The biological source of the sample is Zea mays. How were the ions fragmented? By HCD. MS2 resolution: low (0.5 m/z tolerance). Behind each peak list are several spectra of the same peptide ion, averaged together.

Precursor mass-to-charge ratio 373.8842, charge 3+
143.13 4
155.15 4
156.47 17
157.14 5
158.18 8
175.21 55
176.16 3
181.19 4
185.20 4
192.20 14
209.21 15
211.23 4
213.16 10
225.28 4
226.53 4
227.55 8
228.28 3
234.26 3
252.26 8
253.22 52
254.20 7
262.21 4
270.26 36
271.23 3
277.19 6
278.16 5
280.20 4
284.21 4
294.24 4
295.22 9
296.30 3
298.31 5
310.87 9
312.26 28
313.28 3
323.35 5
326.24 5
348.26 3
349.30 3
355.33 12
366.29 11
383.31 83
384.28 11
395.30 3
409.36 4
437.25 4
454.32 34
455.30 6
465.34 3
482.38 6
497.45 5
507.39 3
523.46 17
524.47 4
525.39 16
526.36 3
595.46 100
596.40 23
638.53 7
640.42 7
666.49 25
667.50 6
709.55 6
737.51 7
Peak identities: 158.18 y1-NH3 | 175.21 y1 | 192.20 b3++ or y3++ | 252.26 b2-H2O | 253.22 b2-NH3 | 270.26 b2 | 294.24 y2-H2O | 295.22 y2-NH3 | 298.31 b5++ | 312.26 y2 | 355.33 a3 | 366.29 b3-NH3 or y3-NH3 | 383.31 y3 | 384.28 y3 iso1 | 454.32 y4 | 455.30 y4 iso1 | 525.39 y5 | 526.36 y5 iso1 | 595.46 b5 | 596.40 b5 iso1 | 640.42 y6 | 666.49 b6 | 667.50 b6 iso1
Suggested sequence: LRLPDAAAHR [confident, 99%]
Elemental formula: C48H82N18O13
Monoisotopic mass: 1118.6309 Da
Bond coverage: 7 of 9
Order not shown by the fragments: L1-R2, L3-P4